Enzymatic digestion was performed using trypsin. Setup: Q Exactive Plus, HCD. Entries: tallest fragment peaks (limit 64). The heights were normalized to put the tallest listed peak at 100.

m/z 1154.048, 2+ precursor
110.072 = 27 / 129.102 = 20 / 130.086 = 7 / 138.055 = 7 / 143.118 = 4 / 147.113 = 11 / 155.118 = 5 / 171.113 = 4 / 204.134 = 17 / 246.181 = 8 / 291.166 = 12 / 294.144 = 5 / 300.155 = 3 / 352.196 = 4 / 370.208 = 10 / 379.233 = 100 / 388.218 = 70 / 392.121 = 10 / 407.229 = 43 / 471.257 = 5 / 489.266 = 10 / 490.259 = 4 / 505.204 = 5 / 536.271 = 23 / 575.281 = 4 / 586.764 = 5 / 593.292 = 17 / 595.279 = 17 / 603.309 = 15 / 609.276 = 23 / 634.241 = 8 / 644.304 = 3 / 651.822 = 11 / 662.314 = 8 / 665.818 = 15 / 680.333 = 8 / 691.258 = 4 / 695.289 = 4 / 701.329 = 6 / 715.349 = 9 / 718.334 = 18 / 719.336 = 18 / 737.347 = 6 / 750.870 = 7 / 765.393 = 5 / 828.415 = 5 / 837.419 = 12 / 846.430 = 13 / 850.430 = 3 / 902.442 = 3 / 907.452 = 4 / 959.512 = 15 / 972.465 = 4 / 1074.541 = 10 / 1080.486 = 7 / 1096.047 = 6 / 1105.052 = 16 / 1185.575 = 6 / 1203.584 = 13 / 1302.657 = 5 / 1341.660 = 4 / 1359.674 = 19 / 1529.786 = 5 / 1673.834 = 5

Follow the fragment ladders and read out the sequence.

Charge 2+ and m/z 1154.048 put the neutral mass of the precursor at 2306.081 Da.

The y series goes from the C-terminus, and its starting value is water plus a proton (19.018):
y1 147.113: +128.095 = K
y2 204.134: +57.021 = G
y3 291.166: +87.032 = S
y4 388.218: +97.052 = P
y5 489.266: +101.048 = T
y6 603.309: +114.043 = N
y7 718.334: +115.025 = D
y8 846.430: +128.096 = K
y9 959.512: +113.082 = L/I
y10 1074.541: +115.029 = D
y11 1203.584: +129.043 = E
y12 1302.657: +99.073 = V
y13 1359.674: +57.017 = G
y15 1529.786: +170.112 = possibly A + V, or G + L/I (order not shown)
y17 1673.834: +144.048 = possibly G + S (order not shown)
Delta mass, final y ion to intact peptide (MH+): 633.25 = residues not identified by this step

The b-ion series, read from the N-terminus, with a start of 1.007 (one proton):
b 392.121: +391.114 = residues not identified by this step
b 505.204: +113.083 = L/I
b 634.241: +129.037 = E

Putting the steps together: <gap 391.114>LE<gap 144.048><gap 170.112>GVEDLKDNTPSGK. This is not a full sequence. L = Leu or Ile.

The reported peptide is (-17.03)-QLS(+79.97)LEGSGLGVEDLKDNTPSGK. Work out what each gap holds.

(-17.03)-QLS(+79.97) weighs 391.114, for the gap of 391.114.
GS weighs 144.053, for the gap of 144.048.
GL weighs 170.106, for the gap of 170.112.
Its calculated mass is 2306.068 Da, and the precursor gives 2306.081.

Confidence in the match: 0.99
Identified fragments: 129.102 [y1-H2O], 130.086 [y1-NH3], 143.118 [int GL-CO], 147.113 [y1], 171.113 [int GL], 204.134 [y2], 291.166 [y3], 294.144 [b3-H3PO4], 300.155 [int LEG], 370.208 [y4-H2O], 388.218 [y4], 392.121 [b3], 407.229 [b4-H3PO4], 471.257 [y5-H2O], 489.266 [y5], 505.204 [b4], 536.271 [b5-H3PO4], 593.292 [b6-H3PO4], 603.309 [y6], 634.241 [b5], 718.334 [y7], 737.347 [b8-H3PO4], 765.393 [y15++], 828.415 [y8-H2O], 837.419 [y17++], 846.430 [y8], 850.430 [b9-H3PO4], 907.452 [b10-H3PO4], 959.512 [y9], 1074.541 [y10], 1105.052 [parent-H3PO4++], 1185.575 [y11-H2O], 1203.584 [y11], 1302.657 [y12], 1341.660 [y13-H2O], 1359.674 [y13], 1529.786 [y15], 1673.834 [y17]